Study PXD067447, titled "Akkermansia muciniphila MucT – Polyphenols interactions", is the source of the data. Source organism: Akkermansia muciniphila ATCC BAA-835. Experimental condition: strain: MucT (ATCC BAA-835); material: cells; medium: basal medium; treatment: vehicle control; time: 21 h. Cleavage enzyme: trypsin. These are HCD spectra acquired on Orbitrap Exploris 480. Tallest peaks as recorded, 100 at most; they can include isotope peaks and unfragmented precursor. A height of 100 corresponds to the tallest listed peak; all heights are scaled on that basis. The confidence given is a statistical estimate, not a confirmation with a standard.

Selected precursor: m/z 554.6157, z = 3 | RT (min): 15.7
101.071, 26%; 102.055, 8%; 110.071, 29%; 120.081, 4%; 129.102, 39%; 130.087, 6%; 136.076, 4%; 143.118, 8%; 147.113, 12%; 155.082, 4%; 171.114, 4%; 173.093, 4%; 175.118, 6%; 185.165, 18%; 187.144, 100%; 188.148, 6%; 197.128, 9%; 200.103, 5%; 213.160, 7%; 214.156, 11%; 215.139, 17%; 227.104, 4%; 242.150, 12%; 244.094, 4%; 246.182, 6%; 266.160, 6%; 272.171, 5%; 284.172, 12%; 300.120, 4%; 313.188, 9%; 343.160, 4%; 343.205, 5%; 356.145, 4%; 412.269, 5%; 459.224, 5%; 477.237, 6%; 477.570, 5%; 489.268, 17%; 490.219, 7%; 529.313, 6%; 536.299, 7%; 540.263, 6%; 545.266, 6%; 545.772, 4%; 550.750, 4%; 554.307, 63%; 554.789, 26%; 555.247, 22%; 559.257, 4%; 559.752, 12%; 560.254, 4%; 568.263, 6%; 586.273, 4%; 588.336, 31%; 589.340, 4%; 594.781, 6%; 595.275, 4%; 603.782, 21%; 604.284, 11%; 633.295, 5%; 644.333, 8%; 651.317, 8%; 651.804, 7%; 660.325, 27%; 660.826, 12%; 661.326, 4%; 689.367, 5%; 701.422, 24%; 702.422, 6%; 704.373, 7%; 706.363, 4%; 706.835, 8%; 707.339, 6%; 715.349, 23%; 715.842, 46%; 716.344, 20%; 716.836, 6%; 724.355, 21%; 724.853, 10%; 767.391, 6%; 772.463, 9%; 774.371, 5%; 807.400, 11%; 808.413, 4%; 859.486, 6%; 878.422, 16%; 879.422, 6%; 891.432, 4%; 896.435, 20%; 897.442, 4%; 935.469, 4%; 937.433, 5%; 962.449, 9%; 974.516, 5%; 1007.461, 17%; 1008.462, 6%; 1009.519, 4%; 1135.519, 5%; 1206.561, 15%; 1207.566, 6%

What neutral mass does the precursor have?
1660.825 Da, which is the difference m/z − 1.00728 multiplied by 3.

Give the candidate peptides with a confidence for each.
TLQLAQEC[Propionamide]YEKHK - 0.90

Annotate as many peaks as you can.
101.071 Imm-Q, 102.055 Imm-E, 110.071 Imm-H, 129.102 y1-18, 130.087 y1-17, 136.076 Imm-Y, 147.113 y1, 187.144 a2, 188.148 a2 M+1, 197.128 b2-18, 200.103 internal AQ, 214.156 internal LQ-28, 215.139 b2, 242.150 internal LQ, 266.160 y2-18, 284.172 y2, 313.188 internal QLA, 412.269 y3, 559.257 y8-18^2, 559.752 y8-17^2, 560.254 y8-17^2 M+1, 568.263 y8^2, 594.781 y9-18^2, 595.275 y9-17^2, 603.782 y9^2, 604.284 y9^2 M+1, 651.317 y10-18^2, 660.325 y10^2, 660.826 y10^2 M+1, 661.326 y10^2 M+2, 704.373 y5, 715.349 y11-18^2, 715.842 y11-17^2, 716.344 y11-17^2 M+1, 724.355 y11^2, 724.853 y11^2 M+1, 767.391 b7-17, 878.422 y6, 879.422 y6 M+1, 1007.461 y7, 1008.462 y7 M+1, 1135.519 y8, 1206.561 y9, 1207.566 y9 M+1